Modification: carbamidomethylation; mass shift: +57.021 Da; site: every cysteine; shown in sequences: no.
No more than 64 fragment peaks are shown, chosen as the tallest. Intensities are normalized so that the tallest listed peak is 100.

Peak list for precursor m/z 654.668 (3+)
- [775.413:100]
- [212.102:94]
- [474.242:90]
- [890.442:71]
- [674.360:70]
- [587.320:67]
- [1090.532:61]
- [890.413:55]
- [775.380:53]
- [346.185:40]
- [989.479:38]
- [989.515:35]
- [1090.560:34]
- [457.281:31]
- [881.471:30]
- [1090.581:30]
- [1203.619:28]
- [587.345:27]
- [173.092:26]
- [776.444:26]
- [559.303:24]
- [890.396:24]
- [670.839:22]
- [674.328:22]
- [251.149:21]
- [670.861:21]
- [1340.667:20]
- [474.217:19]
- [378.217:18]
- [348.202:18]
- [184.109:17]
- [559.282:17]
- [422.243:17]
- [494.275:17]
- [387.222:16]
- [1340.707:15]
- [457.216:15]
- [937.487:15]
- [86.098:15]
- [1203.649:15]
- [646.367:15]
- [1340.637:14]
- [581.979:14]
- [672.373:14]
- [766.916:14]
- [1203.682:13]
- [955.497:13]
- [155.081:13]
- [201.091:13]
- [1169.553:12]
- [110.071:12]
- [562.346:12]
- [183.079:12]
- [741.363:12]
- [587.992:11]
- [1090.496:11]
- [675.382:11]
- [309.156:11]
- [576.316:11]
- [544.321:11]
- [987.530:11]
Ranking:
* EAPNPIHLTVDTSLQNGR: 0.99
Elemental formula: C83H136N26O29
Matched intensity: 48%
Backbone bonds with an ion: 11 of 17
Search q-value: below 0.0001
Protein match: Eukaryotic translation initiation factor 3 subunit F (EIF3F, O00303)
Species: Homo sapiens
Neutral mass: 1960.982 Da
Marked peaks: 86.098 -> immonium L/I; 110.071 -> immonium H; 173.092 -> a2+; 183.079 -> b2-H2O+; 201.091 -> b2+; 309.156 -> PNP internal; 346.185 -> y3+; 422.243 -> PNPI internal; 457.216 -> y4-NH3+; 474.242 -> y4+; 559.303 -> PNPIH internal; 587.320 -> y5+; 670.839 -> y12++; 674.360 -> y6+; 741.363 -> b7-H2O+; 766.916 -> y14-H2O++; 775.413 -> y7+; 881.471 -> y16++; 890.442 -> y8+; 955.497 -> b9-H2O+; 989.515 -> y9+; 1090.560 -> y10+; 1203.619 -> y11+; 1340.707 -> y12+

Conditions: The material is from Homo sapiens. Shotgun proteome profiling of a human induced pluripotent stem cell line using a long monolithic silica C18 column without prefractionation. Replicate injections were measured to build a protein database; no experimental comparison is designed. Recorded for this sample: material: induced pluripotent stem cells; strain: 32R1-P32. For digestion, trypsin was used. The mass spectrometer was TripleTOF 5600.